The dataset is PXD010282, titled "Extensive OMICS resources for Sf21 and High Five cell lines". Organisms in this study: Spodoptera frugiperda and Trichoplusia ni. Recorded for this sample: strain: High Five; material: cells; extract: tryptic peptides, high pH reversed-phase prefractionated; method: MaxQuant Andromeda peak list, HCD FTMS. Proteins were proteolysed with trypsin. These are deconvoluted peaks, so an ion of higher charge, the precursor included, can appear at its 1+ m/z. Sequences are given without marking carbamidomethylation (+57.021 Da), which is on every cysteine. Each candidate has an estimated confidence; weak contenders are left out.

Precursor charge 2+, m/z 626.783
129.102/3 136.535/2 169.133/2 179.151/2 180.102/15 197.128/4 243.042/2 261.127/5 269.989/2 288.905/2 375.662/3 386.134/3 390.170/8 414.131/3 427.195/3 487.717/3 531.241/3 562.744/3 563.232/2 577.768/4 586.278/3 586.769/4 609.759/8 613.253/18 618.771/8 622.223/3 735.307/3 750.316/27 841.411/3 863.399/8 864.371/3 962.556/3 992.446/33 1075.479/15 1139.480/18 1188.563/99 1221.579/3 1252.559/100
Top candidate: LM[+15.9949]ELHGEGGSGK plus a sodium ion in place of a proton (+21.982 Da), site not determined
Chance of being right: 0.40
Neutral mass: 1251.551 Da
Explained peaks:
129.102 → y1-H2O
197.128 → b2-CH4SO
261.127 → b2
375.662 → y8(2+)
390.170 → b3
487.717 → y10-H2O(2+)
613.253 → y7
750.316 → y8
863.399 → y9
992.446 → y10
1075.479 → y11-CH4SO
1139.480 → y11
1252.559 → precursor